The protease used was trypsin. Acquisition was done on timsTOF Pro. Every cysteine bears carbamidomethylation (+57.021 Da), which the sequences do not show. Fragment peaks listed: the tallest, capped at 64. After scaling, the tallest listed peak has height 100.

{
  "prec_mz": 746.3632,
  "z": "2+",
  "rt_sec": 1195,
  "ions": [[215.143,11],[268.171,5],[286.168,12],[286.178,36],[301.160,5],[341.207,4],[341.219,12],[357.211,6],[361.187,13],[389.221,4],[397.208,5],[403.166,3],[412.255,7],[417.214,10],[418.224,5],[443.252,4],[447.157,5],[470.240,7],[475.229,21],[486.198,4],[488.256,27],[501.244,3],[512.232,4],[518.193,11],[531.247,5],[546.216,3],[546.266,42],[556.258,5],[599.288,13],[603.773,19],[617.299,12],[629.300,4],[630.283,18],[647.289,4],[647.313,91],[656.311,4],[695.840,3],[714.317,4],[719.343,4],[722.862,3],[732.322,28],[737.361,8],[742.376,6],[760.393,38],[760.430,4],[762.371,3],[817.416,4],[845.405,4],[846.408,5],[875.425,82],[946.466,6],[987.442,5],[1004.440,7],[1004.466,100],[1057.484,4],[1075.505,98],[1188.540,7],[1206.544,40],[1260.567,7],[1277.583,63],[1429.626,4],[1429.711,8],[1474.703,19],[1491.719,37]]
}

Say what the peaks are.
215.14 b2+
286.18 b3+
361.19 y3+
389.22 a4+
403.17 int AMAE
417.21 b4+
447.16 int MAED
470.24 b5-H2O+
475.23 y4+
488.26 b5+
546.27 y5+
599.29 b6-H2O+
603.77 y11++
617.30 b6+
629.30 y6-H2O+
630.28 y6-NH3+
647.31 y6+
695.84 y13++
714.32 b7-H2O+
732.32 b7+
737.36 precursor-H2O++
742.38 y7-H2O+
760.39 y7+
817.42 a8+
845.41 b8+
875.43 y8+
946.47 b9+
987.44 y9-NH3+
1004.47 y9+
1057.48 y10-H2O+
1075.51 y10+
1206.54 y11+
1260.57 y12-NH3+
1277.58 y12+
1491.72 precursor+

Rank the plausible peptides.
TLAMAEDLTANGER [99%]

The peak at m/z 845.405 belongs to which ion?
The peak at m/z 845.405 is the ion b8+, which here means the first 8 residues (TLAMAEDL), charge 1+.

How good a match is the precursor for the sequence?
The mass error is +5.6 ppm, as the calculated m/z is 746.3590.

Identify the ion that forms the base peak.
m/z 1004.466, ion y9+, the last 9 residues (EDLTANGER), charge 1+.